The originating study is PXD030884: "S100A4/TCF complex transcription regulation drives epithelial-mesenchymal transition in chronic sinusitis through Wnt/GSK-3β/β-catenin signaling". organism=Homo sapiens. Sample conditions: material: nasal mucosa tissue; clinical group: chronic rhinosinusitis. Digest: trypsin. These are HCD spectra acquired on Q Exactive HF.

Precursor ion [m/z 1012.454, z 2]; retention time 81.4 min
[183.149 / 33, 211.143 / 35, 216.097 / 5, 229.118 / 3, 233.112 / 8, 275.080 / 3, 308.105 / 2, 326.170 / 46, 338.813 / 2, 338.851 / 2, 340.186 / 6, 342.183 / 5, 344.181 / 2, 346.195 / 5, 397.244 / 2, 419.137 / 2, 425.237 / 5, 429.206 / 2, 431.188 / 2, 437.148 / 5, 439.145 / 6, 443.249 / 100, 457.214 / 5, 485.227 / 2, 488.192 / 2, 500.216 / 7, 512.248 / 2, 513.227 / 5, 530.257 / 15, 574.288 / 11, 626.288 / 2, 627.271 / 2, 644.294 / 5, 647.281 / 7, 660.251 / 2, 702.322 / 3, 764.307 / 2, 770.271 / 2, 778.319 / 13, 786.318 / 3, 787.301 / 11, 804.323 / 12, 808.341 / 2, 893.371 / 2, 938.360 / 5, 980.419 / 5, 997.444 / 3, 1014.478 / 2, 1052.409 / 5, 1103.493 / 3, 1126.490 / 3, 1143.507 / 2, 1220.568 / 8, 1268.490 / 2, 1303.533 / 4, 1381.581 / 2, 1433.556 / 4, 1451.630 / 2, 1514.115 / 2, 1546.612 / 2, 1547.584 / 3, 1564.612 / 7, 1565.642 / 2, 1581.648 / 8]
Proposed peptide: TNTNVNC[Carbamidomethyl]PIEC[Carbamidomethyl]FMPLDV, 0.99
PTMs: carbamidomethylation on C7 and carbamidomethylation on C11 | Chemical formula: C85H134N22O29S3 | Calculated monoisotopic mass: 2022.8849 Da | Matched intensity: 88% | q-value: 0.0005 | Source protein: Fibronectin (FN1, P02751)
Fragment matches: y4 (443.249), int. PLD (326.170), int. PI (211.143), int. PI-28 (183.149), b5 (530.257), int. PIEC[Carbamidomethyl]FM (778.319), b7 (804.323), y5 (574.288), b7-17 (787.301), y10 (1220.568), b13 (1581.648), y2 (233.112), int. PIEC[Carbamidomethyl]F (647.281), int. C[Carbamidomethyl]PIE (500.216), b13-17 (1564.612), int. C[Carbamidomethyl]FM (439.145), int. PIE (340.186), b2 (216.097), int. MPLD (457.214), y3 (346.195), int. MPL (342.183), b5-17 (513.227), b6 (644.294), y4-18 (425.237), int. EC[Carbamidomethyl]F (437.148), b12-17 (1433.556), b11 (1303.533), b10-17 (1126.490), b9-17 (997.444), int. LD (229.118), b7-18 (786.318), int. NC[Carbamidomethyl] (275.080), b4 (431.188), int. EC[Carbamidomethyl]F-18 (419.137), int. NTNV (429.206), b6-17 (627.271), b6-18 (626.288), b9 (1014.478), int. C[Carbamidomethyl]F (308.105), b5-18 (512.248), b10 (1143.507), int. NVNC[Carbamidomethyl] (488.192)